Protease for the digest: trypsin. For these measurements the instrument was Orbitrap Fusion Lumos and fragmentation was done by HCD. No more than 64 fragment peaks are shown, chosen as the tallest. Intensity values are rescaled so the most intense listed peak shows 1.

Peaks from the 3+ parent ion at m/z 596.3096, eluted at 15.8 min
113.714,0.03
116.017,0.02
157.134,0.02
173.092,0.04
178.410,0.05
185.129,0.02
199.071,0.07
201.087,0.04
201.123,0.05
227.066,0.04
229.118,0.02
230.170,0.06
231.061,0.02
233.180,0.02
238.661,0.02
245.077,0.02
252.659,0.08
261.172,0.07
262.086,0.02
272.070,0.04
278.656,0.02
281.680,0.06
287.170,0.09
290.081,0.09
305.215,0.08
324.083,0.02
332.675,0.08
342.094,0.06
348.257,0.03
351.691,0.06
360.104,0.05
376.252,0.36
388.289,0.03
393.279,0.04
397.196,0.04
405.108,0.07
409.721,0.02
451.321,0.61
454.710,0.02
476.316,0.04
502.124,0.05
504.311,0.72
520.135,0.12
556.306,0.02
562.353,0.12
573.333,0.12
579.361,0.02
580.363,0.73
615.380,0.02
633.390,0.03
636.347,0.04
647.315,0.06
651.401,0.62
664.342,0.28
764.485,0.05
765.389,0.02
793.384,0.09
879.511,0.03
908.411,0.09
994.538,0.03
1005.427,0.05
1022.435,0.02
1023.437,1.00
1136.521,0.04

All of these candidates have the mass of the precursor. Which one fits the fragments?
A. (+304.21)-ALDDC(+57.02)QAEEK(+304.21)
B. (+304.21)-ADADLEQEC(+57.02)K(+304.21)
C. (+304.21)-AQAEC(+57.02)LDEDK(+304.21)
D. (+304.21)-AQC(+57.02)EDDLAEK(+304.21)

Answer: D
Matched b and y ion counts: 3 for A, 2 for B, 3 for C and 13 for D.

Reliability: firm, 99%
Annotation: 1023.437 [b6] | 580.363 [y2] | 504.311 [b2] | 651.401 [y3] | 451.321 [y1] | 376.252 [b1] | 664.342 [b3] | 520.135 [int C(+57.02)EDD] | 562.353 [y2-H2O] | 290.081 [int C(+57.02)E] | 793.384 [b4] | 908.411 [b5] | 305.215 [cleaved tag] | 405.108 [int C(+57.02)ED] | 342.094 [int EDD-H2O] | 281.680 [y2-H2O++] | 647.315 [b3-NH3] | 360.104 [int EDD] | 764.485 [y4] | 1005.427 [b6-H2O] | 201.123 [int DL-CO] | 636.347 [a3] | 1136.521 [b7] | 173.092 [int AE-CO] | 476.316 [a2] | 272.070 [int C(+57.02)E-H2O] | 201.087 [int AE] | 227.066 [int ED-H2O] | 633.390 [y3-H2O] | 879.511 [y5] | 348.257 [a1] | 994.538 [y6] | 262.086 [int C(+57.02)E-CO] | 157.134 [int LA-CO] | 245.077 [int ED] | 765.389 [a4] | 185.129 [int LA] | 231.061 [int DD] | 229.118 [int DL]